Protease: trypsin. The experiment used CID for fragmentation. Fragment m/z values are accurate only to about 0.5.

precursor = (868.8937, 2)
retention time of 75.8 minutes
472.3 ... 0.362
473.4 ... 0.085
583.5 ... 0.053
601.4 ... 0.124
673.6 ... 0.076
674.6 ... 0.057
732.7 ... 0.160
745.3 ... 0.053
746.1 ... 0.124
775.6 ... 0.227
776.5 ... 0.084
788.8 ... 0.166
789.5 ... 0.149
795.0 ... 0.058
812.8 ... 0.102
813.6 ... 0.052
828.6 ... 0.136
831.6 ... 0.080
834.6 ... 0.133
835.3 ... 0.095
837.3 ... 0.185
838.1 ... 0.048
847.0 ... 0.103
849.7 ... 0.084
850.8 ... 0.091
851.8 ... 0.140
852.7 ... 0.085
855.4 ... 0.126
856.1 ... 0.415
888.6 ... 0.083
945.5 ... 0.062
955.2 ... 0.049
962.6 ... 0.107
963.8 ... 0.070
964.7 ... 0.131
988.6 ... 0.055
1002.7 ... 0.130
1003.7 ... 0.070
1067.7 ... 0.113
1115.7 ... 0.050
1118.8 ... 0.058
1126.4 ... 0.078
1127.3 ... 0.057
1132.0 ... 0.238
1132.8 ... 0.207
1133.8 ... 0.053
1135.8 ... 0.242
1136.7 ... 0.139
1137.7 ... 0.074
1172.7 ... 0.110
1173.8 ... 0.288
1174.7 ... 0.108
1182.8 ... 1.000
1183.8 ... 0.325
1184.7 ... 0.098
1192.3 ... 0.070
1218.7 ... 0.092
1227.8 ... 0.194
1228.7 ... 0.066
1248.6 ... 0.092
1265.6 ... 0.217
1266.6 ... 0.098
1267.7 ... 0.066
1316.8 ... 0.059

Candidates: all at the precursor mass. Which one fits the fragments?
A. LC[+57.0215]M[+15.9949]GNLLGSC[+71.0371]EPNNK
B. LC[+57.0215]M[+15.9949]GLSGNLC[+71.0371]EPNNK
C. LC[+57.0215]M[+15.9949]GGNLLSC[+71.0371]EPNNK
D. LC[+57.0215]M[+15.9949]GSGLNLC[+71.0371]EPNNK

Choice D (LC[+57.0215]M[+15.9949]GSGLNLC[+71.0371]EPNNK). The number of matched b and y ions is 9 for A, 12 for B, 9 for C and 14 for D.

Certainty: 90%
Assigned peaks:
- 472.3: y4
- 775.6: y6
- 1265.6: b11
- 732.7: y13^2+
- 1002.7: y8
- 601.4: y5
- 1172.7: y10
- 962.6: b9
- 1266.6: b11 M+1
- 1248.6: b11-17
- 473.4: y4 M+1
- 776.5: y6 M+1
- 888.6: y7
- 963.8: b9 M+1
- 1003.7: y8 M+1
- 945.5: b9-17
- 1316.8: y12
- 583.5: y5-18
- 1115.7: y9